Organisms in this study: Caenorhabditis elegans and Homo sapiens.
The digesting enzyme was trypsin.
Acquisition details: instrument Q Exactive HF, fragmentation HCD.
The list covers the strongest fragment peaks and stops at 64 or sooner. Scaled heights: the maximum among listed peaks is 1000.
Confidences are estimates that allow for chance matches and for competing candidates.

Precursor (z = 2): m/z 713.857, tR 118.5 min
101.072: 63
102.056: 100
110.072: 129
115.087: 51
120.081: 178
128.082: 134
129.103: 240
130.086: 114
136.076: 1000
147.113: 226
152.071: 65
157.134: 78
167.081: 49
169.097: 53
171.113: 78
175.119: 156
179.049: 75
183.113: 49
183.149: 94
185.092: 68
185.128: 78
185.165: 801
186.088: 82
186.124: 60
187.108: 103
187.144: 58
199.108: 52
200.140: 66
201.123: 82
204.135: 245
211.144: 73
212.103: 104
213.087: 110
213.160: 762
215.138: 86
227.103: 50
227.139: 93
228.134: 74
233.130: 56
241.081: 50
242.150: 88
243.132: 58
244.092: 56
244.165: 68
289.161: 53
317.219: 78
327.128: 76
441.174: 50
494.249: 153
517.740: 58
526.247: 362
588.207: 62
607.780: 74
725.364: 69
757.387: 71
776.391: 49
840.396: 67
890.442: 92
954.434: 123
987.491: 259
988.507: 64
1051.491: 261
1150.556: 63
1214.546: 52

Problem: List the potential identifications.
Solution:
* VLYPNDNM(ox)FLGK - almost certain

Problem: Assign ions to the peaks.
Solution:
147.113,y1
204.135,y2
317.219,y3
725.364,y6
840.396,y7
954.434,y8
1051.491,y9
526.247,y9^2
1214.546,y10
607.780,y10^2
213.160,b2
129.103,y1-18
130.086,y1-17
186.124,y2-18
187.108,y2-17
776.391,y7-64
890.442,y8-64
987.491,y9-64
494.249,y9-64^2
517.740,y9-17^2
1150.556,y10-64
185.165,a2
171.113,int LG
212.103,int PN
327.128,int PND
441.174,int PNDN
588.207,int PNDNM(ox)
120.081,imm(F)
136.076,imm(Y)

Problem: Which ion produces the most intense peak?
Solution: The m/z 136.076 peak is imm(Y), meaning the immonium ion of tyrosine.

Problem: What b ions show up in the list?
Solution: b2.

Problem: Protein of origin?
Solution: Alpha-1,4 glucan phosphorylase (pygl-1, Q9N5U1, Caenorhabditis elegans), residues 313 to 324.